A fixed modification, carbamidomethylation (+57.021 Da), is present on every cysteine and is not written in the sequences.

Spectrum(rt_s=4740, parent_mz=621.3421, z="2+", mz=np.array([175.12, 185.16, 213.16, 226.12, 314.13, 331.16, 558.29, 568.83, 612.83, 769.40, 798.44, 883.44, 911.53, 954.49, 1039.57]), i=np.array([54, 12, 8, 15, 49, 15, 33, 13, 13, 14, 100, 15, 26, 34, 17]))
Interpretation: CR[Methyl]IPVENAIR 0.65; alternatively CR[Methyl]IPVENALR 0.20
These differ only by I and L, which have the same mass.
Measured neutral mass: 1240.670 Da
Fragment matches for the leading candidate: 175.12 is y1 | 314.13 is b2-NH3 | 331.16 is b2 | 612.83 is precursor-NH3^2 | 769.40 is b6 | 798.44 is y7 | 883.44 is b7 | 911.53 is y8 | 954.49 is b8

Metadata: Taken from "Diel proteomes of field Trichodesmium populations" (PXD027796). Cleaved with trypsin. Instrument of acquisition: Q Exactive HF.